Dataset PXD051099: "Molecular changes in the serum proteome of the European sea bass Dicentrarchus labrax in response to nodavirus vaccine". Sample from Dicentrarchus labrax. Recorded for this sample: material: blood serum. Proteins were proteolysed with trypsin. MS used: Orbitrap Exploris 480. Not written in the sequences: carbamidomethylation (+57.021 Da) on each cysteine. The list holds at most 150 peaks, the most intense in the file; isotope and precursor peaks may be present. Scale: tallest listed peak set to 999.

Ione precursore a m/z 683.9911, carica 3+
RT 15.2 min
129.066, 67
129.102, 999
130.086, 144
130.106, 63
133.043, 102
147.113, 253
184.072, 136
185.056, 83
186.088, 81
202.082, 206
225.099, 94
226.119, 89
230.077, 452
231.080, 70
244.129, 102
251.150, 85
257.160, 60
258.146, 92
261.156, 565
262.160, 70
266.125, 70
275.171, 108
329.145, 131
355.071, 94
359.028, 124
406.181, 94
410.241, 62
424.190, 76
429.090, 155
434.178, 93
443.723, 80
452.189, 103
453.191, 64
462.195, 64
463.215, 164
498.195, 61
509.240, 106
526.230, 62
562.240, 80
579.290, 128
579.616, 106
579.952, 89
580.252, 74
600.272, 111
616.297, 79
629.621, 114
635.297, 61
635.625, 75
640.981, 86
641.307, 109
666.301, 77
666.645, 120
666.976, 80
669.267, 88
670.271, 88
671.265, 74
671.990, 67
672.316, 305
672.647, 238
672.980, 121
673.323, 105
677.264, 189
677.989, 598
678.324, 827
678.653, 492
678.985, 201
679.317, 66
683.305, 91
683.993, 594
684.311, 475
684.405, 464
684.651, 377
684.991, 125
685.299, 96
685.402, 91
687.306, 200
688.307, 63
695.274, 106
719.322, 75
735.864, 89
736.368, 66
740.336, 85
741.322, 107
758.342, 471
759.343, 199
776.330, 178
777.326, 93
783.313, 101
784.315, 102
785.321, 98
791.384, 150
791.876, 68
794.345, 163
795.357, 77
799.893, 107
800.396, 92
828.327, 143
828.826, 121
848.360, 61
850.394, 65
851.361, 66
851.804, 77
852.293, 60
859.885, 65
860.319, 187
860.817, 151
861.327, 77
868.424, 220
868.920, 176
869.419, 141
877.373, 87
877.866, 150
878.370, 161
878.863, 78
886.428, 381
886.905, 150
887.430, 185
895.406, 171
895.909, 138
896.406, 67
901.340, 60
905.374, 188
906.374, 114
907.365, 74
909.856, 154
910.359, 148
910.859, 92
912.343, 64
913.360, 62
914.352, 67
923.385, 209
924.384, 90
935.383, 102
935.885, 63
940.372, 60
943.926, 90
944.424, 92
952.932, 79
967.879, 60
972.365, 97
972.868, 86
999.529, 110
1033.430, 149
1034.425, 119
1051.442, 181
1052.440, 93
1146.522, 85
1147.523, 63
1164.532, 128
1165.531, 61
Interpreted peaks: 147.113 = y1 | 261.156 = y2 | 463.215 = y4 | 600.272 = y5 | 687.306 = y6 | 758.342 = y7 | 886.428 = y8 | 443.723 = y8²⁺ | 999.529 = y9 | 735.864 = y13²⁺ | 799.893 = y14²⁺ | 868.424 = y15²⁺ | 640.981 = y17³⁺ | 452.189 = b4 | 580.252 = b5 | 695.274 = b6 | 794.345 = b7 | 923.385 = b8 | 462.195 = b8²⁺ | 1051.442 = b9 | 526.230 = b9²⁺ | 1164.532 = b10 | 895.406 = b16²⁺ | 129.102 = y1-H2O | 130.086 = y1-NH3 | 244.129 = y2-NH3 | 740.336 = y7-H2O | 741.322 = y7-NH3 | 791.384 = y14-NH3²⁺ | 434.178 = b4-H2O | 562.240 = b5-H2O | 677.264 = b6-H2O | 776.330 = b7-H2O | 905.374 = b8-H2O | 1033.430 = b9-H2O | 1146.522 = b10-H2O | 886.905 = b16-NH3²⁺ | 943.926 = b17-NH3²⁺ | 677.989 = p-H2O³⁺ | 678.324 = p-NH3³⁺ | 683.993 = p³⁺ | 186.088 = int GQ | 225.099 = int SH | 266.125 = int QH | 130.106 = y1-H2O isotope | 262.160 = y2 isotope | 453.191 = b4 isotope | 678.653 = p-NH3³⁺ isotope | 678.985 = p-NH3³⁺ 2nd isotope | 679.317 = p-NH3³⁺ 3rd isotope | 688.307 = y6 isotope | 736.368 = y13²⁺ isotope | 759.343 = y7 isotope | 777.326 = b7-H2O isotope | 800.396 = y14²⁺ isotope | 868.920 = y15²⁺ isotope | 869.419 = y15²⁺ 2nd isotope | 887.430 = y8 isotope | 895.909 = b16²⁺ isotope | 896.406 = b16²⁺ 2nd isotope | 906.374 = b8-H2O isotope | 924.384 = b8 isotope | 944.424 = b17-NH3²⁺ isotope | 1034.425 = b9-H2O isotope | 1052.440 = b9 isotope | 1147.523 = b10-H2O isotope | 1165.531 = b10 isotope
Call: EGQHQDVEQLKASHSDNK [0.99]
Elemental formula: C83H132N28O33; Precursor error: +0.2 ppm; Explained intensity: 55%; Bond coverage: 15 of 17; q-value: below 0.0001; Measured neutral mass: 2048.951 Da; Order not fixed by the main ion series: G2-Q3, S15-D16
Probably mixed in: NDVCRECAEENCSM[Oxidation]QK (3+, m/z 682.60): 230.077 = b2 | 275.171 = y2 | 329.145 = b3 | 509.240 = y4 | 669.267 = y5 | 783.313 = y6